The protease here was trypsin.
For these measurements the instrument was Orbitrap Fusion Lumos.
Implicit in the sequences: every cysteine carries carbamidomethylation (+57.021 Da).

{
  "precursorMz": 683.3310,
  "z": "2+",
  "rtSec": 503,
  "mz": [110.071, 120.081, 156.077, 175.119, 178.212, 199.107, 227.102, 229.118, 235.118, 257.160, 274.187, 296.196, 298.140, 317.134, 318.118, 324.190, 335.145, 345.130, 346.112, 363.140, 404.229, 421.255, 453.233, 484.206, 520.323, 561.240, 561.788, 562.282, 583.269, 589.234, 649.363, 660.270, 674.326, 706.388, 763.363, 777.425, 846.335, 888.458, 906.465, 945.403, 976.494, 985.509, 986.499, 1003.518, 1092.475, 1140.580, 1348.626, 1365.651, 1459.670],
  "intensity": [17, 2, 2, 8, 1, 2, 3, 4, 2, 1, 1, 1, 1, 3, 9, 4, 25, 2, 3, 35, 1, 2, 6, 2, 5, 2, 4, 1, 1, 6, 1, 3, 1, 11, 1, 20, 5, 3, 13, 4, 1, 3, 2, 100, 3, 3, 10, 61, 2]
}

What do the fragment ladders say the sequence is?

The neutral mass is 1364.647 Da for the 2+ precursor at m/z 683.3310.

From a start of water plus a proton (19.018), the y ions read from the C-terminal end:
y1 175.119: +156.101 = R
y2 274.187: +99.068 = V
y3 421.255: +147.068 = F
y4 520.323: +99.068 = V
y5 649.363: +129.040 = E
y6 706.388: +57.025 = G
y7 777.425: +71.037 = A
y8 906.465: +129.040 = E
y9 1003.518: +97.053 = P
y10 1140.580: +137.062 = H
Going from the last y ion to the whole peptide (MH+): 225.07 = an open gap

Stepping through the b ions from the N-terminus, beginning from a proton (1.007):
b(n) 363.140: +362.133 = an open gap
b(n) 589.234: +226.094 = a gap, perhaps E + P
b(n) 660.270: +71.036 = A
b(n) 846.335: +186.065 = a gap, perhaps W, or A + D, or E + G
b(n) 945.403: +99.068 = V
b(n) 1092.475: +147.072 = F
MH+ less water exceeds the last b ion by 255.17, corresponding to a gap, perhaps R + V

That gives (225.07 Da)HPEAGEVFVR; these steps do not settle the rest.

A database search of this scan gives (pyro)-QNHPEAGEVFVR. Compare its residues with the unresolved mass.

The gap of 225.07 is (pyro)-QN, calculated 225.075.
The whole peptide comes to 1364.647 Da, against 1364.647 measured.

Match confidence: 99%
Peak annotations: 175.12 (y1), 274.19 (y2), 421.26 (y3), 520.32 (y4), 649.36 (y5), 706.39 (y6), 777.43 (y7), 906.47 (y8), 1003.52 (y9), 1140.58 (y10), 363.14 (b3), 589.23 (b5), 660.27 (b6), 846.34 (b8), 945.40 (b9), 1092.48 (b10), 257.16 (y2-NH3), 404.23 (y3-NH3), 888.46 (y8-H2O), 985.51 (y9-H2O), 986.50 (y9-NH3), 561.79 (y10-H2O(2+)), 562.28 (y10-NH3(2+)), 345.13 (b3-H2O), 346.11 (b3-NH3), 335.15 (a3), 561.24 (a5), 674.33 (p-H2O(2+)), 1365.65 (p), 199.11 (int PE-CO), 227.10 (int PE), 229.12 (int EV), 235.12 (int HP), 298.14 (int PEA), 484.21 (int PEAGE), 583.27 (int PEAGEV), 110.07 (imm(H)), 120.08 (imm(F))